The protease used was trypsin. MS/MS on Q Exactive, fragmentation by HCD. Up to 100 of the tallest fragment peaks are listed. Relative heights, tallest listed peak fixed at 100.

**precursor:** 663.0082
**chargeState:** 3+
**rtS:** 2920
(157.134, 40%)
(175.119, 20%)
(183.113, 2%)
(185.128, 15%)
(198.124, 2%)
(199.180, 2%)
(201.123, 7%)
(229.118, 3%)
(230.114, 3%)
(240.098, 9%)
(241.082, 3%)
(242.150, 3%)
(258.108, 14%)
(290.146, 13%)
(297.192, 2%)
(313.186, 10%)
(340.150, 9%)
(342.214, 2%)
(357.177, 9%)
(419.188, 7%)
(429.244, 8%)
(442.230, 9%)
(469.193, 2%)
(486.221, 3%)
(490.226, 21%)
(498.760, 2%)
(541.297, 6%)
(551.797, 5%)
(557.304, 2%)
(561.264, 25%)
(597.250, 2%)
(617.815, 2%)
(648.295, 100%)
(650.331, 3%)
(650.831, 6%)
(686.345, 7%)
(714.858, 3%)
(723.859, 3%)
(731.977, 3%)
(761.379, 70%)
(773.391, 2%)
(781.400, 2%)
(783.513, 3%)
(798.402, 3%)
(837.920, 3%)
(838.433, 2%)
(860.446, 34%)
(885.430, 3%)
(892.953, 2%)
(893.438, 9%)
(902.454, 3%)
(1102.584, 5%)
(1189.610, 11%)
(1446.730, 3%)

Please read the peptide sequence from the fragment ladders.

Precursor m/z = 663.0082, charge = 3+, neutral mass = 1986.003 Da.

y series read C-terminus first; origin at water plus a proton (19.018):
y1 175.119: +156.101 = R
y2 290.146: +115.027 = D
y3 419.188: +129.042 = E
y4 490.226: +71.038 = A
y5 561.264: +71.038 = A
y6 648.295: +87.031 = S
y7 761.379: +113.084 = L/I
y8 860.446: +99.067 = V
y? 1102.584: +242.138 = a gap consistent with E + L/I, or K + N
y? 1189.610: +87.026 = S
y? 1446.730: +257.120 = a gap consistent with A + W, or E + K, or E + Q
Step from the last y ion to MH+: 540.28 = an unassigned stretch

b-ion series, N-terminus onward, starting at 1.007 (a proton):
b2 185.128: +184.121 = a gap consistent with A + L/I
b3 313.186: +128.058 = Q
b4 442.230: +129.044 = E
b5 541.297: +99.067 = V
b7 798.402: +257.105 = a gap consistent with A + W, or E + Q
b8 885.430: +87.028 = S

Combined: [184.121 Da]QEV[257.105 Da]S[242.138 Da]VLSAAEDR. These steps give only the mass of each gap. Mass does not tell L from I, so L stands for either.

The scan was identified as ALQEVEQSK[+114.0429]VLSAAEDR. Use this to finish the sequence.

The gap of 184.121 is AL, calculated 184.121.
The gap of 257.105 is EQ, calculated 257.101.
The gap of 242.138 is K[+114.0429], calculated 242.138.
The peptide's calculated mass is 1986.002 Da.

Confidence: near certain, 99%
Assigned peaks: 175.119 y1 +R, 290.146 y2 +D, 419.188 y3 +E, 490.226 y4 +A, 561.264 y5 +A, 648.295 y6 +S, 761.379 y7 +L, 860.446 y8 +V, 1102.584 y9 +K[+114.0429], 551.797 y9++, 1189.610 y10 +S, 1446.730 y12 +EQ, 723.859 y12++, 773.391 y13++ +V, 837.920 y14++ +E, 185.128 b2 +AL, 313.186 b3 +Q, 442.230 b4 +E, 541.297 b5 +V, 798.402 b7 +EQ, 885.430 b8 +S, 650.331 y11-H2O++, 650.831 y11-NH3++, 714.858 y12-H2O++, 893.438 y15-NH3++, 157.134 a2, 183.113 int LS-H2O, 201.123 int LS, 229.118 int EV, 230.114 int SAA, 240.098 int QE-H2O, 242.150 int LQ, 258.108 int QE, 342.214 int K[+114.0429]V, 357.177 int QEV, 429.244 int SK[+114.0429]V, 486.221 int QEVE, 557.304 int QSK[+114.0429]V